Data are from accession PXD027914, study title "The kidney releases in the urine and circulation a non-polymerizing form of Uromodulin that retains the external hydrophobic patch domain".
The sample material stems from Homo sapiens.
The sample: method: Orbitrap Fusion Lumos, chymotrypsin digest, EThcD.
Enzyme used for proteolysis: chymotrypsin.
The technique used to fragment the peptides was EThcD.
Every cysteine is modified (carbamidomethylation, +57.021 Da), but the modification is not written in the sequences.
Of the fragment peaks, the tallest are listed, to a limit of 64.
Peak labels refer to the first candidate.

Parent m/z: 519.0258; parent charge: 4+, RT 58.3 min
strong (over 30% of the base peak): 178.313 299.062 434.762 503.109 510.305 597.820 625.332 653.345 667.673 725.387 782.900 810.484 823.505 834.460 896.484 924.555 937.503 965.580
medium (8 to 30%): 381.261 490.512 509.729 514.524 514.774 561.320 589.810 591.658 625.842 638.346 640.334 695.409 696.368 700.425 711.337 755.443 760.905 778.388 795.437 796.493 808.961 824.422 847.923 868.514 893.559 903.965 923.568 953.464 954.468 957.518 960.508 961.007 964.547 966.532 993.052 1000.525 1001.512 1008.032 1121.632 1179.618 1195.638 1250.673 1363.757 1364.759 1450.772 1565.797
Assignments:
y10 2+ 597.82
z6 711.34
z7 824.42
z8 953.46
z10 2+ 589.81
z11 2+ 640.33
z13 2+ 725.39
z14 2+ 782.90
z16 2+ 903.97
z17 2+ 960.51
b17 3+ 653.35
c3 381.26
c4 510.31
c5 625.33
c6 696.37
c7 795.44
c8 896.48
c10 1121.63
c10 2+ 561.32
c11 1250.67
c11 2+ 625.84
c12 1363.76
c14 2+ 808.96
c16 2+ 937.50
z8+H 954.47
z10+H 1179.62
z13+H 1450.77
z14+H 1565.80
precursor-H2O 4+ 514.52
precursor-NH3 4+ 514.77
z17 2+ isotope 961.01
c12 isotope 1364.76
Call: HLLEDAVTKPELRPCPTP (prob. 99%)
Modifications: only the fixed ones; Formula: C91H149N25O28S; Monoisotopic mass: 2072.0725 Da; Measured neutral mass: 2072.074 Da